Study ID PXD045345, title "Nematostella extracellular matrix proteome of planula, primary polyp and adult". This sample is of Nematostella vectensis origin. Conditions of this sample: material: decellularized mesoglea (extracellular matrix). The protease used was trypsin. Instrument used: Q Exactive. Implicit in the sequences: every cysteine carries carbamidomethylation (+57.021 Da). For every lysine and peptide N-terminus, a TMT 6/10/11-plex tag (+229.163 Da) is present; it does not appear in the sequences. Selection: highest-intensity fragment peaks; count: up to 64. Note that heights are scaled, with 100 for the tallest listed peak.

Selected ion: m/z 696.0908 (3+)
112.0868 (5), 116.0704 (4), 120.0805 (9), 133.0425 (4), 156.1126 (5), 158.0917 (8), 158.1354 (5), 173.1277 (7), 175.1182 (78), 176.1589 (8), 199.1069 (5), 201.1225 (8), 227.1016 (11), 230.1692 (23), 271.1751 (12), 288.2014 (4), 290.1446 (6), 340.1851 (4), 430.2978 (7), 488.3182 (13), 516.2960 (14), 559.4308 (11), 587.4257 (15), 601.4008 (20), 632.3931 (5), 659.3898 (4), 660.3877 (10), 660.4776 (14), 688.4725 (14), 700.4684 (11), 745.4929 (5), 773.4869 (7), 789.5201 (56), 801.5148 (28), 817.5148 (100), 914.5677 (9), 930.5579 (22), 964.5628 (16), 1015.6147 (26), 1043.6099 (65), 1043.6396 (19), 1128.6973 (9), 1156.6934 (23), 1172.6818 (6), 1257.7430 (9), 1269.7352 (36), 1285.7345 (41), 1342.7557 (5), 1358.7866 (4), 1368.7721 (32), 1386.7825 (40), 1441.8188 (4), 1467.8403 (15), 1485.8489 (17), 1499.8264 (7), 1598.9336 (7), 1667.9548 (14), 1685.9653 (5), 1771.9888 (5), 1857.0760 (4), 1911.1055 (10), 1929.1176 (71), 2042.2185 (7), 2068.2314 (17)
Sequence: KTEPELETVLSIIR
Assignment confidence: high, 99%
Other contenders: none
Formula: C88[13C]8H166N20[15N]2O28
Theoretical neutral mass: 2085.2451 Da
Precursor mass error: +2.6 ppm
Bond coverage: 13 of 13
Measured neutral mass: 2085.251 Da
Order not shown by the fragments: none
Marked peaks: b3 (817.5148), y1 (175.1182), b5 (1043.6099), a3 (789.5201), b7 (1285.7345), b8 (1386.7825), y11 (1269.7352), b8-H2O (1368.7721), y7 (801.5148), a5 (1015.6147), whole tag (230.1692), b6 (1156.6934), y8 (930.5579), y5 (601.4008), y9 (1043.6396), b9 (1485.8489), b9-H2O (1467.8403), b1 (587.4257), b11-H2O (1667.9548), b2 (688.4725), a2 (660.4776), y4 (488.3182), y2-NH3 (271.1751), y6 (700.4684), a1 (559.4308), internal EP (227.1016), a7 (1257.7430), a6 (1128.6973), b4 (914.5677), internal TV (201.1225), y1-NH3 (158.0917), b10 (1598.9336), internal TV-CO (173.1277), y13 (1499.8264), y10 (1172.6818), internal EP-CO (199.1069), R-NH3 immonium (112.0868), b11 (1685.9653), a8 (1358.7866), internal PEL (340.1851), y2 (288.2014)